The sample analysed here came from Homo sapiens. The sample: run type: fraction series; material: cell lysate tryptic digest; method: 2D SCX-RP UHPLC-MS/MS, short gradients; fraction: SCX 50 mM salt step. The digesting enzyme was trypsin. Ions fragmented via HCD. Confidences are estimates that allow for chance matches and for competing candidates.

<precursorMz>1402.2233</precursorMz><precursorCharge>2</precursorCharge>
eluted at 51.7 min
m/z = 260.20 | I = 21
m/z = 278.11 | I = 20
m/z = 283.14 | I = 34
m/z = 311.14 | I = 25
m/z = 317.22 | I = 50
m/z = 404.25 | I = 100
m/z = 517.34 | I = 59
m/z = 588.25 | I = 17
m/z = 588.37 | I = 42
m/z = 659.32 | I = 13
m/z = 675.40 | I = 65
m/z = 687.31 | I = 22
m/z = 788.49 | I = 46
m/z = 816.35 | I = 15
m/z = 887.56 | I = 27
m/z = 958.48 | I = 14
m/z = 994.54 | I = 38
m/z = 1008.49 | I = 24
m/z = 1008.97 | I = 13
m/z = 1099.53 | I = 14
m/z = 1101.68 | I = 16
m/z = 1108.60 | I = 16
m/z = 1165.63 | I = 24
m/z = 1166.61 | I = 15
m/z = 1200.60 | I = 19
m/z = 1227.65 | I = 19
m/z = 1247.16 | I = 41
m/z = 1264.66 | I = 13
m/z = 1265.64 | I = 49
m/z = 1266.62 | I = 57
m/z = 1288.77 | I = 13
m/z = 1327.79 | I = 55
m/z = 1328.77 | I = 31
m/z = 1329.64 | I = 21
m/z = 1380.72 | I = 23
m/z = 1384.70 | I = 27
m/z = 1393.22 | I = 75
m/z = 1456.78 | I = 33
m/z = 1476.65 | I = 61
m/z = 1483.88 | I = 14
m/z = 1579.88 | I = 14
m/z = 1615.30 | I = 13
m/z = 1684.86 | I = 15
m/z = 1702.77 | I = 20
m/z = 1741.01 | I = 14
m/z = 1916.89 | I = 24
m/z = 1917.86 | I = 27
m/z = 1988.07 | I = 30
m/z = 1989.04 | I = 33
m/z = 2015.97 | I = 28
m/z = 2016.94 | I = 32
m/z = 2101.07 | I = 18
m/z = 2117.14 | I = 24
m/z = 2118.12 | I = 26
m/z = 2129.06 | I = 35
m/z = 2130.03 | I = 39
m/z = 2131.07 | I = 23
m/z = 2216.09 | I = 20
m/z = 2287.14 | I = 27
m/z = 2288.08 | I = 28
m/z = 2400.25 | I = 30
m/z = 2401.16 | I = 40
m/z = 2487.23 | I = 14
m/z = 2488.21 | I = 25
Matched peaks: 260.20 y2; 317.22 y3; 404.25 y4; 517.34 y5; 588.37 y6; 675.40 y7; 788.49 y8; 887.56 y9; 1101.68 y11; 1327.79 y13; 1483.88 y14; 1741.01 y17; 1988.07 y19; 994.54 y19++; 2117.14 y20; 1108.60 y21++; 1165.63 y22++; 1247.16 y23++; 311.14 b2; 588.25 b4; 687.31 b5; 816.35 b6; 1476.65 b12; 1702.77 b14; 1916.89 b16; 2015.97 b17; 1008.49 b17++; 2129.06 b18; 2216.09 b19; 2287.14 b20; 1200.60 b21++; 2487.23 b22; 1099.53 b19-H2O++; 283.14 a2; 659.32 a5; 1393.22 precursor-H2O++; 278.11 internal YN
Proposed sequence: FYYNVESC(cam)GSLRPETIVLSALSGLK
How sure: 99%
Other contenders: none in contention
Modified residues: carbamidomethylation on C8 | Error: +2.1 ppm | Organism: Homo sapiens | Neutral mass: 2802.432 Da